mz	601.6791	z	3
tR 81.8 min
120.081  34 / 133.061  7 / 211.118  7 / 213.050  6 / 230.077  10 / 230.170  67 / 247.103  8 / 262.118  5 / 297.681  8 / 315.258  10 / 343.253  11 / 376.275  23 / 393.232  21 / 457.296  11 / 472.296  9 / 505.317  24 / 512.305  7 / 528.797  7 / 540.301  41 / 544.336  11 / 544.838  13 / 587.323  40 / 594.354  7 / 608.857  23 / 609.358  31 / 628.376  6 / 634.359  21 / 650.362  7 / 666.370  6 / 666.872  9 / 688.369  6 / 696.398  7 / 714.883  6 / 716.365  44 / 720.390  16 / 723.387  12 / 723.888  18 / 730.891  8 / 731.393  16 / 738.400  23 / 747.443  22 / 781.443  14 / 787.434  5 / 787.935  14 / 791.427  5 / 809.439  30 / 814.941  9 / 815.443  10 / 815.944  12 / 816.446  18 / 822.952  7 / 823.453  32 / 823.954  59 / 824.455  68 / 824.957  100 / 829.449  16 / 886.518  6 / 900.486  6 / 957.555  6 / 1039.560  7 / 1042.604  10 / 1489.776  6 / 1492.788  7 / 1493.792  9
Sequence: [TMT6plex]-IEDEIARLEEK[TMT6plex]
Posterior probability: 99%
Could also be: n/a
Chemical formula: C73[13C]8H137N17[15N]2O26
Theoretical neutral mass: 1802.0191 Da
Share of listed intensity explained: 38%
Bond coverage: 10 of 10
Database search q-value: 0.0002
Residues whose order the peaks leave open: none
Explained peaks: 230.170 [cleaved tag] | 315.258 [a1] | 343.253 [b1] | 376.275 [y1] | 472.296 [b2] | 505.317 [y2] | 528.797 [b7++] | 544.336 [y7++] | 544.838 [y7++ isotope] | 587.323 [b3] | 608.857 [y8++] | 609.358 [y8++ isotope] | 634.359 [y3] | 666.370 [y9++] | 666.872 [y9++ isotope] | 688.369 [a4] | 716.365 [b4] | 730.891 [y10++] | 747.443 [y4] | 829.449 [b5] | 886.518 [y5-NH3] | 900.486 [b6] | 957.555 [y6-NH3] | 1039.560 [b7-NH3]

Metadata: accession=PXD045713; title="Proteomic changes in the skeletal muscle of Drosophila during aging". This sample is of Drosophila melanogaster origin. Sample conditions: run type: fraction series; strain: w1118; material: thorax (skeletal muscle), male; mixed conditions: age 1 week and 8 weeks; fraction: 5. Peptides were generated by digestion with trypsin. Fragmentation: HCD; instrument: Orbitrap Fusion.